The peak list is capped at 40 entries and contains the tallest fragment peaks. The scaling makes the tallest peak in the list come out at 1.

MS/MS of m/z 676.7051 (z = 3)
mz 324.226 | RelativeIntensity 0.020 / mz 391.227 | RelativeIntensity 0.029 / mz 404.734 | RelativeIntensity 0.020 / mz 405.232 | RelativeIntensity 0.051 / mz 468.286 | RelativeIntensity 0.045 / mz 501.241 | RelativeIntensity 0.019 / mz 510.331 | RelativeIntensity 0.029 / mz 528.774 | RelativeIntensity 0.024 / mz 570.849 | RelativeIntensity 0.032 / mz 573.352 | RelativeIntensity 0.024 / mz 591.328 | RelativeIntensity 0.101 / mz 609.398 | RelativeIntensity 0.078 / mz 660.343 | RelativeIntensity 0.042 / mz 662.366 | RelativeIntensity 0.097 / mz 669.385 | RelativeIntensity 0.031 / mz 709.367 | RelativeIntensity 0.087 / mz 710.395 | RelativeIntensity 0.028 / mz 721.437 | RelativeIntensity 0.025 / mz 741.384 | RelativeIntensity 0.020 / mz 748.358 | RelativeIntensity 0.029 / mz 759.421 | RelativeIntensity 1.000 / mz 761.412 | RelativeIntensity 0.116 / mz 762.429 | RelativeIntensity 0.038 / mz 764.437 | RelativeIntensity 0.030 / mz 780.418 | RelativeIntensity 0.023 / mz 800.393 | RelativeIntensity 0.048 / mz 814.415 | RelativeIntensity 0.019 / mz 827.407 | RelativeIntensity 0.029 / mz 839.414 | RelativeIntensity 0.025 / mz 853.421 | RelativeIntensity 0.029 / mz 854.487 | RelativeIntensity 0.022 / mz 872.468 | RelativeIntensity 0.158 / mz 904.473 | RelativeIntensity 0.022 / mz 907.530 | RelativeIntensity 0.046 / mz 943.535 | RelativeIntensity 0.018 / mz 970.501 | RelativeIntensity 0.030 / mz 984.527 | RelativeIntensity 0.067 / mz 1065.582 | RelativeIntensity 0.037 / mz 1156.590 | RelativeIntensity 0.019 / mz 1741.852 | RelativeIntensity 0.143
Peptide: SVVPLISGTAC[+57.0215]AIPAIMATR - 0.90
Modifications: carbamidomethylation on C11
Chemical formula: C88H154N24O26S2
Share of listed intensity explained: 51%
Bond coverage: 7 of 19
Neutral mass: 2027.093 Da
Stretches of unproven order: S1-I6, S7-T9, A10-C11, I16-R20
Annotated peaks: 324.23: PLI internal, 591.33: y5, 609.40: b6, 662.37: y6, 759.42: y7, 854.49: b9, 907.53: b10-H2O, 943.54: y9, 1156.59: b12

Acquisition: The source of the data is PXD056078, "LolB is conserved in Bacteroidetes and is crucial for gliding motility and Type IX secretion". The biological source of the sample is Flavobacterium johnsoniae. Proteins were subjected to digestion with trypsin. The mass spectrometer was timsTOF Pro.